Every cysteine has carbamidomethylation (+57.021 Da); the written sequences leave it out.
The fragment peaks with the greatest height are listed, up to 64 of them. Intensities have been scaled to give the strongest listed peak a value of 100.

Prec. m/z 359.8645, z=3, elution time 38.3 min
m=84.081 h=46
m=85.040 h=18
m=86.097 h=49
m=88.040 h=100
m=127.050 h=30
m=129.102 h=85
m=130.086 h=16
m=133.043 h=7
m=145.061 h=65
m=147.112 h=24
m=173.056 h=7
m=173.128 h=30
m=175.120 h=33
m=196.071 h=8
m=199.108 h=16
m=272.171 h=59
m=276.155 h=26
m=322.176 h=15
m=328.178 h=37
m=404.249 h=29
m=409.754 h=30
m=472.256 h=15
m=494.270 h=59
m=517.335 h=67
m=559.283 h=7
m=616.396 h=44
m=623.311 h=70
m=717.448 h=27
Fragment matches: a1 = 88.040, y1-H2O = 129.102, y4 = 517.335, a2 = 145.061, immonium L/I = 86.097, immonium K-NH3 = 84.081, y5 = 616.396, y7^2 = 409.754, y3 = 404.249, y6 = 717.448, y2 = 276.155, y1 = 147.112, y1-NH3 = 130.086, b2 = 173.056
Match: DGSTTVLKEK
Est. probability: 99%
Calculated mass: 1076.5714 Da
Mass error: +0.3 ppm
Organism: Pseudomonas putida
Measured neutral mass: 1076.572 Da
Residues whose order the peaks leave open: D1-G2

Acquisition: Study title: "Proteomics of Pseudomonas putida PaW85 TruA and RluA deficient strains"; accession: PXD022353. The sample was prepared from Pseudomonas putida KT2440. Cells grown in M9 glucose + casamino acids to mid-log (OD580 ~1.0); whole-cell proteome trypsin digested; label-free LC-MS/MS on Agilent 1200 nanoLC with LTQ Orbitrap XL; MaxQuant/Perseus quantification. Sample details: strain: PaW85 (KT2440 isogenic); material: whole cells; genotype: truA deletion; medium: M9 glucose + casamino acids; time: mid-log phase. The protein sample was treated with trypsin for digestion. Instrument | LTQ Orbitrap XL.